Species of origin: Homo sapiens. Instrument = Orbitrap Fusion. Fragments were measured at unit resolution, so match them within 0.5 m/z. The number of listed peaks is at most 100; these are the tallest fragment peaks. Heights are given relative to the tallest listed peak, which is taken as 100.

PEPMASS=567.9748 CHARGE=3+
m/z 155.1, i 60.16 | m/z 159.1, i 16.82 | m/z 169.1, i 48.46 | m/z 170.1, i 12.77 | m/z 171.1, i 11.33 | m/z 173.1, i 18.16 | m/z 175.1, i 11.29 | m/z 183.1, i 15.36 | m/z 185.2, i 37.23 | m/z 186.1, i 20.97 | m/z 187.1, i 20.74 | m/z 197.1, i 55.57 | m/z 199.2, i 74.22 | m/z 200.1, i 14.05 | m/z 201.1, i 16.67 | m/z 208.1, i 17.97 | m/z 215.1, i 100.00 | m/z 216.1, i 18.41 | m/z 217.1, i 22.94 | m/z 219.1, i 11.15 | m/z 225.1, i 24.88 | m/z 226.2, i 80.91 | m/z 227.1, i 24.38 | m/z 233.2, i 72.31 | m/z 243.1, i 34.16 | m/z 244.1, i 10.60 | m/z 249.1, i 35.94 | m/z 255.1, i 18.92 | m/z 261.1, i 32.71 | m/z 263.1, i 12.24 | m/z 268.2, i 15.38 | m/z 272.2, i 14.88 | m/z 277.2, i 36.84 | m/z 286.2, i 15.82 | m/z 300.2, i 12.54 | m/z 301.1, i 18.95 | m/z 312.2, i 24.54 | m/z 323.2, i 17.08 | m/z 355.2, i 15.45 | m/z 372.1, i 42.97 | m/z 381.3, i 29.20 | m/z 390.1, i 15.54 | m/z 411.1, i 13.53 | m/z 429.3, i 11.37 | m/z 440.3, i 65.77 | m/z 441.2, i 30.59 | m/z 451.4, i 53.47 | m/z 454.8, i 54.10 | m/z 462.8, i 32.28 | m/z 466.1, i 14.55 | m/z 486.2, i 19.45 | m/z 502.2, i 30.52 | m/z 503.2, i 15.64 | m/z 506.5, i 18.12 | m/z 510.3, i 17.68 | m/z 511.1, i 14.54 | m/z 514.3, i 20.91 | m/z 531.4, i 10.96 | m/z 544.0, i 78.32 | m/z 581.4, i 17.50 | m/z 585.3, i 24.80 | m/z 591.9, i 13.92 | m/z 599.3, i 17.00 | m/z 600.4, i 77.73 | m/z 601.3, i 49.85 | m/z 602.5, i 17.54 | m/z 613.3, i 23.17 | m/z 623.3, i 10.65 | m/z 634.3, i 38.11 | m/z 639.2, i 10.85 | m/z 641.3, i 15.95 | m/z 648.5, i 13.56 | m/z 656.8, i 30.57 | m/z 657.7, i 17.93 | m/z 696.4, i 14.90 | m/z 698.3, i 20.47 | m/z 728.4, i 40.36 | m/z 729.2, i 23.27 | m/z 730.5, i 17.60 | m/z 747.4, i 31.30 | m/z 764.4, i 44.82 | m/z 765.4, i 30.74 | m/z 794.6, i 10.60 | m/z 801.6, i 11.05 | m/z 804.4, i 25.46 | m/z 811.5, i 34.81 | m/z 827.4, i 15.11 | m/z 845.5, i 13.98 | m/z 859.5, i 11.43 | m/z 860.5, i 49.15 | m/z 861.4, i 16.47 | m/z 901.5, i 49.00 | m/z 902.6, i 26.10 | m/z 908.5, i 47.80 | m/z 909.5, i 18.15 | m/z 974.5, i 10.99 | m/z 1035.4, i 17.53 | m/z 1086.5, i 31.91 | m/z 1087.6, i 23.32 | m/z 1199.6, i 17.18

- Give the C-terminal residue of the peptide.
  Lysine (K).

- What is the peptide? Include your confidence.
  1. ELFLLGQHYVFEAK(+8) (secure, 99%)

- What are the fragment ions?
  215.1 a2; 226.2 y2; 544.0 y9^2; 600.4 y10^2; 155.1 y1; 451.4 y7^2; 901.5 y7; 764.4 y6; 372.1 b3-H2O; 243.1 b2; 1086.5 y9; 656.8 y11^2; 502.2 y4; 902.6 y7+i; 225.1 b2-H2O; 1087.6 y9+i; 208.1 y2-H2O; 1199.6 y10; 390.1 b3; 355.2 y3

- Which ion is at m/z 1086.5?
  m/z 1086.5 corresponds to y9, i.e. the last 9 residues (GQHYVFEAK), charge 1+.

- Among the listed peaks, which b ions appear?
  b2 and b3.

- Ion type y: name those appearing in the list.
  y1, y2, y3, y4, y6, y7, y9, y10 and y11.